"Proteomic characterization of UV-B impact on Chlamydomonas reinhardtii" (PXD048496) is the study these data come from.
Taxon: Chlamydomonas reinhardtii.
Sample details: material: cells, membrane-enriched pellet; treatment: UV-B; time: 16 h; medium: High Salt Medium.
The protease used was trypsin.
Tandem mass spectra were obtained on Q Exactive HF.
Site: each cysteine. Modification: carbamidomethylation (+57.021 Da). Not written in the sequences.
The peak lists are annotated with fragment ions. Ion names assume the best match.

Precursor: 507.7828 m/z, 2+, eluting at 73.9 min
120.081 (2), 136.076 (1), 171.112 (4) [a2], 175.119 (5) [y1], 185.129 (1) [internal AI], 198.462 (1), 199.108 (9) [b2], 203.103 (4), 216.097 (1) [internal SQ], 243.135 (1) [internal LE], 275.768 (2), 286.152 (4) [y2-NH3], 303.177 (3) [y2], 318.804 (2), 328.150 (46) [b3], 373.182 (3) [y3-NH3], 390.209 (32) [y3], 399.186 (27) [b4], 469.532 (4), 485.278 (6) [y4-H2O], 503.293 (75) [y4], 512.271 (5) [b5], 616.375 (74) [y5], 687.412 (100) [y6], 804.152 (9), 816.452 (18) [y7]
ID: [Formyl]-GLEAILSQR, 90%
Theoretical neutral mass: 1013.5506 Da
Precursor mass error: +0.5 ppm
Bonds covered: 7 of 8
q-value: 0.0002
Protein match: 30S ribosomal protein S15 (CHLRE_06g264300v5, A8HWZ8)
Observed mass: 1013.551 Da
Residues the ladder does not order: G1-L2